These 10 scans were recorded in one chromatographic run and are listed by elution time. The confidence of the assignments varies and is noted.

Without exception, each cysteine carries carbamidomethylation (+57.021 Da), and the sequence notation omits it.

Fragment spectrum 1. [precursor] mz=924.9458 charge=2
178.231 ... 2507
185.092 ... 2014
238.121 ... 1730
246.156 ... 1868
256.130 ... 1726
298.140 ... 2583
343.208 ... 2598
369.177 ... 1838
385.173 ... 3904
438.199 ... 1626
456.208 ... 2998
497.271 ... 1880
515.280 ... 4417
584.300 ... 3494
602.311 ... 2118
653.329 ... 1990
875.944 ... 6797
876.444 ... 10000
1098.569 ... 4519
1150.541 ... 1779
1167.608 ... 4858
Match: SPAEAKS[Phospho]PAEAKSPAEAK (prob. 90%)
Precursor mass error: +5.6 ppm
Assignments: 185.092 (b2), 238.121 (b3-H2O), 256.130 (b3), 298.140 (internal-PAE), 369.177 (internal-PAEA), 385.173 (b4), 438.199 (b5-H2O), 456.208 (b5), 497.271 (y5-H2O), 515.280 (y5), 584.300 (b6), 602.311 (y6), 653.329 (b7-H3PO4), 875.944 (precursor-H3PO4²⁺), 876.444 (precursor-H3PO4²⁺ 13C), 1098.569 (y11), 1167.608 (y12-H3PO4)

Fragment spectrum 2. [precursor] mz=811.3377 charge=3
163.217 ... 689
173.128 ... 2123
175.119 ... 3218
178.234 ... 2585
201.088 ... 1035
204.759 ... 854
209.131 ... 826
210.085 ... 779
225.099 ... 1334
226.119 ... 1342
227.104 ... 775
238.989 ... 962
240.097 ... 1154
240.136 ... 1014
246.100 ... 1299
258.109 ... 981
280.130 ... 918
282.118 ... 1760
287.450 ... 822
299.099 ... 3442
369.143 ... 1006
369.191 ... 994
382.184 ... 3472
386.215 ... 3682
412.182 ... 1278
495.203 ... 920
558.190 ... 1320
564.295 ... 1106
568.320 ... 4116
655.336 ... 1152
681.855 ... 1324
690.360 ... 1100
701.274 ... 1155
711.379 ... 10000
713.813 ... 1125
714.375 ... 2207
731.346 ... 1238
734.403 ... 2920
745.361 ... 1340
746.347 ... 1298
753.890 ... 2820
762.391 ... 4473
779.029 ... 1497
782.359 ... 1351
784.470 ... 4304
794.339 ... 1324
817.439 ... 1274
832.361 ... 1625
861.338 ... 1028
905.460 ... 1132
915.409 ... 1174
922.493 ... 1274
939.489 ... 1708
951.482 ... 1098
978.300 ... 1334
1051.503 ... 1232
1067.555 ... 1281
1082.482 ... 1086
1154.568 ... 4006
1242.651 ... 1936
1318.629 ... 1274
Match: S[Phospho]RSS[Phospho]PSTDHYSQEVPVEPNR (prob. 35%); alternatively SRS[Phospho]S[Phospho]PSTDHYSQEVPVEPNR (prob. 10%); alternatively SRSS[Phospho]PS[Phospho]TDHYSQEVPVEPNR (prob. 10%); alternatively S[Phospho]RSSPS[Phospho]TDHYSQEVPVEPNR (prob. 10%); alternatively something else (prob. 35%)
The peaks do not settle the modification site.
Assignments for the first candidate: 175.119 (y1), 369.191 (y3-NH3), 386.215 (y3), 711.379 (y6), 939.489 (y8), 978.300 (b8), 1067.555 (y9), 1154.568 (y10)

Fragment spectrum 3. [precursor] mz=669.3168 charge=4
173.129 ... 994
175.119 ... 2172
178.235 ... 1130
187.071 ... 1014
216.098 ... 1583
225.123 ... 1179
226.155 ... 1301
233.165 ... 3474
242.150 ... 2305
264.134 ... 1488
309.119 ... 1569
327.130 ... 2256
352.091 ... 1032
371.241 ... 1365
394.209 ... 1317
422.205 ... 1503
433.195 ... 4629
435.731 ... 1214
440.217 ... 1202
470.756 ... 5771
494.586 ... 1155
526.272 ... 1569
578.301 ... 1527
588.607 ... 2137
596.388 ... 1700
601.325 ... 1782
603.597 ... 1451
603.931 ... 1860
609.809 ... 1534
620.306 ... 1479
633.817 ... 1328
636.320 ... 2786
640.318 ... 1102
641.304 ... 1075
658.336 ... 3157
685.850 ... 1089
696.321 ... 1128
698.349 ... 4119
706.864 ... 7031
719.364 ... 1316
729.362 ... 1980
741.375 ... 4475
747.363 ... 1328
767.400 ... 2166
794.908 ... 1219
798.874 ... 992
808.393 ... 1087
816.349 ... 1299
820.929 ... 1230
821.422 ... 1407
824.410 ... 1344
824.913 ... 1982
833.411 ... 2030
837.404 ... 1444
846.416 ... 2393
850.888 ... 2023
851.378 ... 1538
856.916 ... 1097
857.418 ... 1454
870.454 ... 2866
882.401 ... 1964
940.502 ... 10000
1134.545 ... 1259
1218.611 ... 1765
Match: EGASLLSHS[Phospho]PGTSSQSQPCSPKPVR (prob. 45%); alternatively EGAS[Phospho]LLSHSPGTSSQSQPCSPKPVR (prob. 30%); alternatively EGASLLS[Phospho]HSPGTSSQSQPCSPKPVR (prob. 10%)
The peaks do not settle the modification site.
Assignments for the first candidate: 175.119 (y1), 187.071 (b2), 216.098 (internal-GAS), 327.130 (b4-H2O), 371.241 (y3), 440.217 (b5-H2O), 470.756 (y8²⁺), 526.272 (y9-NH3²⁺), 578.301 (y10²⁺), 596.388 (y5), 633.817 (y11-NH3²⁺), 658.336 (b7), 685.850 (y12²⁺), 729.362 (y13²⁺), 808.393 (y15²⁺), 856.916 (y16²⁺), 857.418 (y16²⁺ 13C), 940.502 (y8)

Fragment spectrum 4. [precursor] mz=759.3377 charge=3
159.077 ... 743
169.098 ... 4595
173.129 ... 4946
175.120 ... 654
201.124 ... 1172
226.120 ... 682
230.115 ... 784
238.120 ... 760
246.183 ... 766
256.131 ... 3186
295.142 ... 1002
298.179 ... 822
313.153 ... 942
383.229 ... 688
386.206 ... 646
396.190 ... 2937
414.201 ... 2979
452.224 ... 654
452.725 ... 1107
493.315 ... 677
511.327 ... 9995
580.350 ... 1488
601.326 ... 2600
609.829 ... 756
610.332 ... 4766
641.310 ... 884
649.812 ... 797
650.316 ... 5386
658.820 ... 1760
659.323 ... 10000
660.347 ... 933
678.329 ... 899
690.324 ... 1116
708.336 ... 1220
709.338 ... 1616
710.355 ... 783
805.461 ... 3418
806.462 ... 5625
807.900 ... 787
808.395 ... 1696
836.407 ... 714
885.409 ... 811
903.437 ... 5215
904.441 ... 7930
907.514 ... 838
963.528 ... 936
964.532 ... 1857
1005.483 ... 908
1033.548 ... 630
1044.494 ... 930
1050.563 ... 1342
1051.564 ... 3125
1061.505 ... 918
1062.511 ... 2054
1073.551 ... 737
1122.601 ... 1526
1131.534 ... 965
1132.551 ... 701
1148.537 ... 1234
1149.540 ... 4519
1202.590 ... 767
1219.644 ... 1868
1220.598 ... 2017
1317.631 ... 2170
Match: SAAYNGPPASPSHET[Phospho]GAFAHAR (prob. 40%); alternatively SAAYNGPPAS[Phospho]PSHETGAFAHAR (prob. 25%); alternatively SAAYNGPPASPS[Phospho]HETGAFAHAR (prob. 25%)
The peaks do not settle the modification site.
Assignments for the first candidate: 159.077 (b2), 175.120 (y1), 230.115 (b3), 601.326 (y5), 807.900 (y16-H3PO4²⁺), 836.407 (y17-H3PO4²⁺)

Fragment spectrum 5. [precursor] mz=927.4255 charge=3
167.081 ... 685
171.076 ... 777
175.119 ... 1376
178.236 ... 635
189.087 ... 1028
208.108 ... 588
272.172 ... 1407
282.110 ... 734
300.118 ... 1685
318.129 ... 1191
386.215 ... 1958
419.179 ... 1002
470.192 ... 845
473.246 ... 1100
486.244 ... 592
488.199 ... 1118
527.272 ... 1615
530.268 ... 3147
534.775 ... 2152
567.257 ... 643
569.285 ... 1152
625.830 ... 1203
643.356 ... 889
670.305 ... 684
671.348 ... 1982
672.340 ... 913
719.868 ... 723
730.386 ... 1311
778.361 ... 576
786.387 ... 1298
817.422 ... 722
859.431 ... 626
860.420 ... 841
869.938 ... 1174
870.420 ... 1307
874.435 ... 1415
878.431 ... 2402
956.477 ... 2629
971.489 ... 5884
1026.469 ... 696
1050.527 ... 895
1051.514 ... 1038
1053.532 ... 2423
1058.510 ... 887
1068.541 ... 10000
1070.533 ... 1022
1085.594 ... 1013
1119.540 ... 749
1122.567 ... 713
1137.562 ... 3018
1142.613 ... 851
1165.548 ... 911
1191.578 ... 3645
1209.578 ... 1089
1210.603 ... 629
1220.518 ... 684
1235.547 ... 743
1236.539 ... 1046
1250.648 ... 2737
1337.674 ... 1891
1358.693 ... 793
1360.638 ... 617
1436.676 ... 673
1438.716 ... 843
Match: KQAEDTISNASSQLSS[Phospho]PPTSPQSSPR (prob. 80%); alternatively KQAEDTISNASSQLS[Phospho]SPPTSPQSSPR (prob. 5%)
The peaks do not settle the modification site.
Assignments for the first candidate: 175.119 (y1), 272.172 (y2), 527.272 (y10²⁺), 671.348 (y6), 786.387 (b7), 859.431 (y8), 956.477 (y9), 1053.532 (y10), 1058.510 (b10), 1122.567 (y11-H3PO4), 1209.578 (y12-H3PO4), 1220.518 (y11), 1360.638 (b13)

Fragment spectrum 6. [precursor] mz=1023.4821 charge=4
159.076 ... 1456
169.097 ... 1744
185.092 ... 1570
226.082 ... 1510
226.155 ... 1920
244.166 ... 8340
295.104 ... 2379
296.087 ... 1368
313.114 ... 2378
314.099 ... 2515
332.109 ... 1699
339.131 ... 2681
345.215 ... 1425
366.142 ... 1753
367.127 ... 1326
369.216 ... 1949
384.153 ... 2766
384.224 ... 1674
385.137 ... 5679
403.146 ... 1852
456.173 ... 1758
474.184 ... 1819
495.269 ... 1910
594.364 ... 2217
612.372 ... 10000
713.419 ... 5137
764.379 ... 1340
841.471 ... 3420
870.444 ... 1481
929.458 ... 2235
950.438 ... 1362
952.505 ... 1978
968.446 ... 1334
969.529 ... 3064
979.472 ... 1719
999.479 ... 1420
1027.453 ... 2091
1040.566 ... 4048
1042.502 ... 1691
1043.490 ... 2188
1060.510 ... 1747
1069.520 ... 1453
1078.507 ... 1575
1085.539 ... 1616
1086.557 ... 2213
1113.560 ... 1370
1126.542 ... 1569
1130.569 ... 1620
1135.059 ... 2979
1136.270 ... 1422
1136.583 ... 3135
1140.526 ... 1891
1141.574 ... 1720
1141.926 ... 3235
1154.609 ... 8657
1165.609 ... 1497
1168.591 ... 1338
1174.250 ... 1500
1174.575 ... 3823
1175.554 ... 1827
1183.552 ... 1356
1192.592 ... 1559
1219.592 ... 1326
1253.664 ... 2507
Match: ENSAAPS[Phospho]PGRPQSAS[Phospho]PAKEEQKSETLVNAQQTPLGTPK (prob. 55%); alternatively ENSAAPS[Phospho]PGRPQS[Phospho]ASPAKEEQKSETLVNAQQTPLGTPK (prob. 10%); alternatively ENSAAPSPGRPQS[Phospho]AS[Phospho]PAKEEQKSETLVNAQQTPLGTPK (prob. 10%); alternatively something else (prob. 25%)
The peaks do not settle the modification site.
Assignments for the first candidate: 159.076 (internal-SA), 169.097 (internal-AP), 226.082 (b2-H2O), 226.155 (y2-H2O), 244.166 (y2), 313.114 (b3-H2O), 314.099 (b3-NH3), 345.215 (y3), 369.216 (internal-TPLG), 384.153 (b4-H2O), 384.224 (y4-H2O), 385.137 (b4-NH3), 456.173 (b5-NH3), 594.364 (y6-H2O), 612.372 (y6), 713.419 (y7), 841.471 (y8), 952.505 (y9-NH3), 969.529 (y9), 1027.453 (b20-H3PO4²⁺), 1040.566 (y10), 1086.557 (y30³⁺), 1136.583 (y11-H2O), 1154.609 (y11), 1174.575 (y32³⁺), 1253.664 (y12)

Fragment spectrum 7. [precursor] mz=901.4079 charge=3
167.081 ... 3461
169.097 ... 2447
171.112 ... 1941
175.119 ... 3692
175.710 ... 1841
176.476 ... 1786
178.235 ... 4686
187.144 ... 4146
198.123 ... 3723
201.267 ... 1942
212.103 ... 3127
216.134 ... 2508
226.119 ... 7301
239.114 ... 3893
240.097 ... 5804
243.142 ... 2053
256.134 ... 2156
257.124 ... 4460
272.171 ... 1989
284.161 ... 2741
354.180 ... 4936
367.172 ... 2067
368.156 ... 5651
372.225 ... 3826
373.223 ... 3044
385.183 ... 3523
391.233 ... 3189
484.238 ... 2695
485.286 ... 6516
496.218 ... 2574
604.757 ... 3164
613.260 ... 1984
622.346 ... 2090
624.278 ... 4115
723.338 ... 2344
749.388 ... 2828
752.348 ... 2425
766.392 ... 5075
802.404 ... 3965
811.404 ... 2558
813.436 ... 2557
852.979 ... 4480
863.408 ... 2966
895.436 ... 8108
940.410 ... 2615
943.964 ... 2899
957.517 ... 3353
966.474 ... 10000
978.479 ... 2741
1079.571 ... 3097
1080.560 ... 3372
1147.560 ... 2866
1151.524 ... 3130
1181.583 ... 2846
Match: T[Phospho]PSELHNDNFSLSTIAEGSHPNVR (prob. 40%); alternatively TPSELHNDNFSLS[Phospho]TIAEGSHPNVR (prob. 15%); alternatively TPSELHNDNFS[Phospho]LSTIAEGSHPNVR (prob. 15%); alternatively TPS[Phospho]ELHNDNFSLSTIAEGSHPNVR (prob. 10%); alternatively something else (prob. 20%)
The peaks do not settle the modification site.
Assignments for the first candidate: 175.119 (y1), 243.142 (y4²⁺), 485.286 (y4), 622.346 (y5), 766.392 (y7), 895.436 (y8), 966.474 (y9), 1079.571 (y10)

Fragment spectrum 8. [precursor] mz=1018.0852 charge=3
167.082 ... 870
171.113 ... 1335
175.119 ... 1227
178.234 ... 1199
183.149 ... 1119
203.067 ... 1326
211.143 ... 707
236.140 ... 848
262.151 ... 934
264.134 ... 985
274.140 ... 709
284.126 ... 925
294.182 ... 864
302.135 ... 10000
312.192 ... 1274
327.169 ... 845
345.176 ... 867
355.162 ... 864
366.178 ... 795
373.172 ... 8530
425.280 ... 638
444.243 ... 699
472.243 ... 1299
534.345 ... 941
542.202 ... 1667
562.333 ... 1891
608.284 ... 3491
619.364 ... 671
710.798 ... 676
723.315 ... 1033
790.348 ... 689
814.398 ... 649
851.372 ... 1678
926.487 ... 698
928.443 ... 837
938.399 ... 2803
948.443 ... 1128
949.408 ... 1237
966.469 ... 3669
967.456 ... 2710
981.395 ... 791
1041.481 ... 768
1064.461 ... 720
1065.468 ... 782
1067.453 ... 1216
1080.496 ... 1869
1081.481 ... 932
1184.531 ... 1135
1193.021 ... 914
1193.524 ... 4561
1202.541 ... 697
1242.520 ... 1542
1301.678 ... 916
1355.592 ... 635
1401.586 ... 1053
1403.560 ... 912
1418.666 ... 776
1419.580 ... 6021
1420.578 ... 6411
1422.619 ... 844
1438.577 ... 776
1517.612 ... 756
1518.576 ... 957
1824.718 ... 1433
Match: SDVAVPLT[Phospho]LHGYSDPGS[Phospho]EESGADCSVSR (prob. 40%); alternatively SDVAVPLTLHGYS[Phospho]DPGS[Phospho]EESGADCSVSR (prob. 35%); alternatively SDVAVPLTLHGY[Phospho]SDPGS[Phospho]EESGADCSVSR (prob. 10%); alternatively something else (prob. 15%)
The peaks do not settle the modification site.
Assignments for the first candidate: 171.113 (internal-VA), 175.119 (y1), 183.149 (internal-PL-CO), 203.067 (b2), 211.143 (internal-PL), 262.151 (y2), 274.140 (a3), 284.126 (b3-H2O), 302.135 (b3), 345.176 (a4), 355.162 (b4-H2O), 373.172 (b4), 444.243 (a5), 472.243 (b5), 608.284 (y5), 723.315 (y6), 851.372 (y8), 938.399 (y9), 1067.453 (y10), 1419.580 (y14-H3PO4), 1420.578 (y14-H3PO4 13C)

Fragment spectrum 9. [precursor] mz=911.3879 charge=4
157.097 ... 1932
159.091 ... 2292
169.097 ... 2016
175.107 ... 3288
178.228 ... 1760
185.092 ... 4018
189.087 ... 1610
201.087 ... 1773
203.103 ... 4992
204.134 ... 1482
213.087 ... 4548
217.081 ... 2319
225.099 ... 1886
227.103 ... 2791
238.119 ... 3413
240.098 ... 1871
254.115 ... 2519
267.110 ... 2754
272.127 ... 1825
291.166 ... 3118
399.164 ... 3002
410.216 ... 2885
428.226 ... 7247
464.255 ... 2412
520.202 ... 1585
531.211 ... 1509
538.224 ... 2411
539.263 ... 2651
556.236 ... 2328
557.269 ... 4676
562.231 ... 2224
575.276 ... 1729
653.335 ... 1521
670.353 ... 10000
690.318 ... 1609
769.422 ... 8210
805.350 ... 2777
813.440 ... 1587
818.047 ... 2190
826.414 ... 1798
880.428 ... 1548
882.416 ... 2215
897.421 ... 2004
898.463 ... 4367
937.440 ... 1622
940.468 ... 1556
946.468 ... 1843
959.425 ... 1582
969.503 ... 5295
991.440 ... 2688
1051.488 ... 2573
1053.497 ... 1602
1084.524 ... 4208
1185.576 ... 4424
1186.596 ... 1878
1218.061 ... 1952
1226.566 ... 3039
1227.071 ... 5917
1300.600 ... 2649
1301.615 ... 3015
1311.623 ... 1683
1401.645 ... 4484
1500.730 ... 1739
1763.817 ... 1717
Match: TTSTSNPS[Phospho]S[Phospho]PAPDWYKDFVTDTDAEVLEHSGK (prob. 35%); alternatively TTSTS[Phospho]NPSS[Phospho]PAPDWYKDFVTDTDAEVLEHSGK (prob. 20%); alternatively TTS[Phospho]TSNPSS[Phospho]PAPDWYKDFVTDTDAEVLEHSGK (prob. 5%); alternatively TTSTS[Phospho]NPS[Phospho]SPAPDWYKDFVTDTDAEVLEHSGK (prob. 5%); alternatively something else (prob. 35%)
The peaks do not settle the modification site.
Assignments for the first candidate: 159.091 (imm. W), 169.097 (internal-PA), 175.107 (a2), 185.092 (b2-H2O), 189.087 (internal-TS), 201.087 (internal-AE), 203.103 (b2), 204.134 (y2), 213.087 (internal-PD), 217.081 (internal-TD), 225.099 (internal-HS), 267.110 (internal-EH), 272.127 (b3-H2O), 291.166 (y3), 399.164 (internal-PDW), 410.216 (y4-H2O), 428.226 (y4), 539.263 (y5-H2O), 557.269 (y5), 562.231 (internal-PDWY), 670.353 (y6), 769.422 (y7), 805.350 (internal-PDWYKD), 818.047 (y21³⁺), 898.463 (y8), 937.440 (y17-NH3²⁺), 969.503 (y9), 1084.524 (y10), 1185.576 (y11), 1218.061 (y21-NH3²⁺), 1226.566 (y21²⁺), 1227.071 (y21²⁺ 13C), 1300.600 (y12), 1301.615 (y23-H2O²⁺), 1401.645 (y13), 1500.730 (y14)

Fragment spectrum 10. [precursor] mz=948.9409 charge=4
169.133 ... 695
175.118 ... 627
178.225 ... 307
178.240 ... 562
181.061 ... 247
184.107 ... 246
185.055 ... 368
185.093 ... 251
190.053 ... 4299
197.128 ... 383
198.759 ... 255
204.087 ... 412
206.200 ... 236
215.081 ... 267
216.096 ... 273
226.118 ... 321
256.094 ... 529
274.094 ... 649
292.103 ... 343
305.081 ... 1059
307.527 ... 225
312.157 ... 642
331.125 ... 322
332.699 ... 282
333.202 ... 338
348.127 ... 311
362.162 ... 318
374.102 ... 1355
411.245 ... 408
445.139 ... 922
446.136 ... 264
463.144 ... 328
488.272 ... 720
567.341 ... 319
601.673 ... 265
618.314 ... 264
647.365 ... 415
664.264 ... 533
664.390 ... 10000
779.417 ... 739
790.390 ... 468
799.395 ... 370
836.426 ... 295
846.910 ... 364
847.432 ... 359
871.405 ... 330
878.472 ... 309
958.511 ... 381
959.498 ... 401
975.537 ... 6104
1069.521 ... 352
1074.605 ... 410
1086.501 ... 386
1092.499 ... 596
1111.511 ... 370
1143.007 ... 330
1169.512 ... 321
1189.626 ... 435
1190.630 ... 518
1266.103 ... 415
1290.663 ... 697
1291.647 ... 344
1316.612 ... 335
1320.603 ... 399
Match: [Acetyl]-M[Oxidation]DSASQDINLNS[Phospho]PNKGVLSDFMTDVPVDPGVVHR (prob. 45%); alternatively [Acetyl]-M[Oxidation]DS[Phospho]ASQDINLNSPNKGVLSDFMTDVPVDPGVVHR (prob. 20%); alternatively [Acetyl]-M[Oxidation]DSASQDINLNSPNKGVLS[Phospho]DFMTDVPVDPGVVHR (prob. 15%); alternatively something else (prob. 20%)
The peaks do not settle the modification site.
Assignments for the first candidate: 169.133 (internal-VP-CO), 175.118 (y1), 190.053 (b1), 197.128 (internal-VP), 216.096 (internal-SQ), 305.081 (b2), 312.157 (internal-DVP), 331.125 (internal-SQD), 332.699 (y6²⁺), 374.102 (b3-H2O), 411.245 (y3), 445.139 (b4-H2O), 463.144 (b4), 488.272 (y9²⁺), 567.341 (y5), 647.365 (y6-NH3), 664.390 (y6), 779.417 (y7), 878.472 (y8), 958.511 (y9-NH3), 975.537 (y9), 1074.605 (y10), 1189.626 (y11), 1190.630 (y11 13C), 1290.663 (y12)

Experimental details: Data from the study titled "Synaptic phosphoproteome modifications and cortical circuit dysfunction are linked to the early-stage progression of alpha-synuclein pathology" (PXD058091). Sample: Mus musculus. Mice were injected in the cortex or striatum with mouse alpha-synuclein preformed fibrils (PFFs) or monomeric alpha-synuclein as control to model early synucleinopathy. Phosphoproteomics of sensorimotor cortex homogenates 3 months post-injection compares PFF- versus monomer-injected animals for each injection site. The protease here was trypsin. These are HCD spectra acquired on Orbitrap Fusion Lumos.